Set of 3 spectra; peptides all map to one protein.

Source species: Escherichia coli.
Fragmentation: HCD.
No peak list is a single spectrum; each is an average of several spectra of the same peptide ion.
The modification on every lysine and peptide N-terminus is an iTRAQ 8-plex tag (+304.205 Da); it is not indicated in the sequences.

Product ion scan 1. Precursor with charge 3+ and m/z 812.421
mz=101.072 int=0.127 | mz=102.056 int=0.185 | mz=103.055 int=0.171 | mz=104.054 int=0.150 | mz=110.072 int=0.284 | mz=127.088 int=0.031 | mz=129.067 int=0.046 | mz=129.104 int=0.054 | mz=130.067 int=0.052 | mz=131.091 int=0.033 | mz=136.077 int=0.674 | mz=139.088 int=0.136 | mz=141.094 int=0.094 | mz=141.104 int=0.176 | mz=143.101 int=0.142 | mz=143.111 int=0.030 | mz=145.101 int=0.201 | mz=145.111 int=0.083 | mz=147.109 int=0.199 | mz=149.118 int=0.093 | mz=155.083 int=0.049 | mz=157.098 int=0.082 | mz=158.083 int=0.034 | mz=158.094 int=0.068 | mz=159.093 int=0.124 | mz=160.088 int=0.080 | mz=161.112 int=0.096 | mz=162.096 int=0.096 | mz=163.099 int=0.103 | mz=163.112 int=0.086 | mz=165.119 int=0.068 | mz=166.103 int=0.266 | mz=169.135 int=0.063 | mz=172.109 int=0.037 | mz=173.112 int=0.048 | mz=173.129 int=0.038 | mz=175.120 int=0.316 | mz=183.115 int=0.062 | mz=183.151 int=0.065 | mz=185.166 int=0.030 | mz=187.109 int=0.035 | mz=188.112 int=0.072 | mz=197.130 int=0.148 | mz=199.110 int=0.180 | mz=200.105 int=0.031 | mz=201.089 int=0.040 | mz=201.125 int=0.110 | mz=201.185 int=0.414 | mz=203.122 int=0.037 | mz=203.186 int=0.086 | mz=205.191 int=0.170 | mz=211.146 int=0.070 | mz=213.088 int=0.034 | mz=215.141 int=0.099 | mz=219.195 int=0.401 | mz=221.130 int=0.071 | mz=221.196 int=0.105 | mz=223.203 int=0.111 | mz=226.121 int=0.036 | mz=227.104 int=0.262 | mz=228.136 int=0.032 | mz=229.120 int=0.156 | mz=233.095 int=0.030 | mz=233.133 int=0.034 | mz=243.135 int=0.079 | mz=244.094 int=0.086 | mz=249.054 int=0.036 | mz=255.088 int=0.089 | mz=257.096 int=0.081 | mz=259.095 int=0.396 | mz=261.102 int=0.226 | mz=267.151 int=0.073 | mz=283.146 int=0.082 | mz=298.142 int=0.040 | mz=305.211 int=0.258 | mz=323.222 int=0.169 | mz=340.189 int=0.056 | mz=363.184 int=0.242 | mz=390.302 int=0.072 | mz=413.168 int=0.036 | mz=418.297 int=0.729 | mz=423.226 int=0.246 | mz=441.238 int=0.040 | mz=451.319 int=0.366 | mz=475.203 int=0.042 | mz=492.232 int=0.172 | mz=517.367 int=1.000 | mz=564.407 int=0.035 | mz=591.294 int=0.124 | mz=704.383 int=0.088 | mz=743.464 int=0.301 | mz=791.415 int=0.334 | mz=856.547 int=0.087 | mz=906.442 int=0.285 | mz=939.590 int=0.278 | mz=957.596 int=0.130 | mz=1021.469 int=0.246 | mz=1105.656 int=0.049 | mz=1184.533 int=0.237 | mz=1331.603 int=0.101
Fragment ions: y1 175.120; y3 363.184; y4 492.232; y5 591.294; y6 704.383; y7 791.415; y8 906.442; y9 1021.469; y10 1184.533; y11 1331.603; b1 418.297; b2 517.367; b4 743.464; b5 856.547; b6 957.596; y1-NH3 158.094; y4-NH3 475.203; b6-H2O 939.590; a1 390.302; int(PEL) 340.189; int(PELT) 441.238; imm. E 102.056; imm. M 104.054; imm. Y 136.077; tag ion 305.211
Rank 1: IVPELTFFYDN[Deamidated]SLVEGMR (0.99)

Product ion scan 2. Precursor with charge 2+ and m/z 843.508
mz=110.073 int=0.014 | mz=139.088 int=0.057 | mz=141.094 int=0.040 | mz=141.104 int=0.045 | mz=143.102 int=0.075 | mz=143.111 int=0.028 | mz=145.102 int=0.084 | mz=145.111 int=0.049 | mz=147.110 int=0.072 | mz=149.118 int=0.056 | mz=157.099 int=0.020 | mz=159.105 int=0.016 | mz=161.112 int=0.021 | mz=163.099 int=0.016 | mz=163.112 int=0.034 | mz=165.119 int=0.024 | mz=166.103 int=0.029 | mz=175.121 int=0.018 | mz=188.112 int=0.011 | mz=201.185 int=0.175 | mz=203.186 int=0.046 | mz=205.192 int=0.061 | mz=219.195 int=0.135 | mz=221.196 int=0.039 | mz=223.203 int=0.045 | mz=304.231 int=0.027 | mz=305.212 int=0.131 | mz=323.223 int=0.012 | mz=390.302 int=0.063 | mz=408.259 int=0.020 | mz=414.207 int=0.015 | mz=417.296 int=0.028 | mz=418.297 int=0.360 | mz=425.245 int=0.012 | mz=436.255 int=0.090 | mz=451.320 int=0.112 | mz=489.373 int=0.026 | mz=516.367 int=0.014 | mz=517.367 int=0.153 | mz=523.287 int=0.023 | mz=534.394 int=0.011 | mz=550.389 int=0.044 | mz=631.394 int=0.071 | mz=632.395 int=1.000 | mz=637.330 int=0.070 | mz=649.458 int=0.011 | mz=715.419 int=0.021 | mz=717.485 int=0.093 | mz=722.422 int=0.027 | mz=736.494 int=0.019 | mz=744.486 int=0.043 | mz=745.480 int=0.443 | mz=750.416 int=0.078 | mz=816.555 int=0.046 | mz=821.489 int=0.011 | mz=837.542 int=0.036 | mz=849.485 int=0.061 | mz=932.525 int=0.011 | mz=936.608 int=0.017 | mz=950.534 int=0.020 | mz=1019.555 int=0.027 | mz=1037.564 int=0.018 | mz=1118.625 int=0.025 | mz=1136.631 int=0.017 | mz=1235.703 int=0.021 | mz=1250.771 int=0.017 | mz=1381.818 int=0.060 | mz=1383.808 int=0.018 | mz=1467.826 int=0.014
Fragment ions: y1 451.320; y2 550.389; y3 649.458; y4 736.494; y5 837.542; y6 936.608; y9 1250.771; b1 436.255; b2 523.287; b3 637.330; b4 750.416; b5 849.485; b6 950.534; b7 1037.564; b8 1136.631; b9 1235.703; b6-H2O 932.525; b7-H2O 1019.555; b8-H2O 1118.625; a1 408.259; a4 722.422; a5 821.489; tag ion 305.212
Rank 1: MSNLVTSVVK (0.99)

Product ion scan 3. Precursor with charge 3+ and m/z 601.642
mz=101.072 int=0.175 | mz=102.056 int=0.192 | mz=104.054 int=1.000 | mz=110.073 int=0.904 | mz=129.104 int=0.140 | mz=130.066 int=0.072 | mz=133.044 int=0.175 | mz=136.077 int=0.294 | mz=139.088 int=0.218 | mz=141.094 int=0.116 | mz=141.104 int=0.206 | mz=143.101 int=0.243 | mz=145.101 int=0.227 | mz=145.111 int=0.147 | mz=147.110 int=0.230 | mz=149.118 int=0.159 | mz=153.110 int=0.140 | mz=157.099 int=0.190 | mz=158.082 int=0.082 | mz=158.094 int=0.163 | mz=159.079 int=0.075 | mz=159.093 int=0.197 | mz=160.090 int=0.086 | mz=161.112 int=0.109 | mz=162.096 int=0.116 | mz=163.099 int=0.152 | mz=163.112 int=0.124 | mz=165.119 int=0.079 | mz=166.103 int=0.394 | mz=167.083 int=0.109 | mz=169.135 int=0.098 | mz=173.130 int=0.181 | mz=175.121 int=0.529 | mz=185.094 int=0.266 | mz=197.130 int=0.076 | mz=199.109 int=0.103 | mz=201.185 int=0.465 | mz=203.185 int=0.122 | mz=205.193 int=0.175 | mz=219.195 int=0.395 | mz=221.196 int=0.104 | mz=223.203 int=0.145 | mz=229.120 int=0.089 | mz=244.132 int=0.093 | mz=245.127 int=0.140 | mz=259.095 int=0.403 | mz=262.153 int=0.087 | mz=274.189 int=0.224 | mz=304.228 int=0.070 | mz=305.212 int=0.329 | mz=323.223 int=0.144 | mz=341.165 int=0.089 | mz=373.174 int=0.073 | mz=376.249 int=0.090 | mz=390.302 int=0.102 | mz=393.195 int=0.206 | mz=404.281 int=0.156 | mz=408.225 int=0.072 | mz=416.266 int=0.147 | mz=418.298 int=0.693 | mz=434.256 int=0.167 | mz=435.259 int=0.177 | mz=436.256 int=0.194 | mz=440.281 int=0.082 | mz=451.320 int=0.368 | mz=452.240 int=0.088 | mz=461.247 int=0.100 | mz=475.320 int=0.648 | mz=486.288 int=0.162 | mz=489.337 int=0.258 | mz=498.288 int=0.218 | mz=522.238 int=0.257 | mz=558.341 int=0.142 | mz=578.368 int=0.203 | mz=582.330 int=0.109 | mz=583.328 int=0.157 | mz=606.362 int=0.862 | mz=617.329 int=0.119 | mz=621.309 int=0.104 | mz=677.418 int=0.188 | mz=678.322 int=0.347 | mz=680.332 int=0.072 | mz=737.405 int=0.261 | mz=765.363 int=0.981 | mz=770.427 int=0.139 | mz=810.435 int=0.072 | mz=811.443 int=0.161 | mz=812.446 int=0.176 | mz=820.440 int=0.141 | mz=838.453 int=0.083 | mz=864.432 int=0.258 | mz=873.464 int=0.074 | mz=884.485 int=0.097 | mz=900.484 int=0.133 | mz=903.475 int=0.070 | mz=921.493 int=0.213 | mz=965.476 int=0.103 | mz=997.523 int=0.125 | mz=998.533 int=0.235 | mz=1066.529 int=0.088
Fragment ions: y1 175.121; y2 262.153; y3 393.195; y4 522.238; y5 621.309; y6 678.322; y7 765.363; y8 864.432; y9 965.476; y10 1066.529; b1 418.298; b2 475.320; b3 606.362; b4 737.405; b5 838.453; y1-NH3 158.094; y2-NH3 245.127; b5-H2O 820.440; b6-H2O 921.493; a1 390.302; a3 578.368; int(VSG) 244.132; int(SGVE) 373.174; imm. E 102.056; imm. M 104.054; tag ion 305.212
Rank 1: LGMMTTVSGVEMSR (0.99)

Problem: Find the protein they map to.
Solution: 30S ribosome-binding factor (rbfA, P0A7G2).

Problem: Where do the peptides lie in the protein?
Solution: LGMMTTVSGVEMSR (32-45), IVPELTFFYDNSLVEGMR (91-108), MSNLVTSVVK (109-118).

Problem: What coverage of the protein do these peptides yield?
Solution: Together they cover 42 out of 133 residues (32%).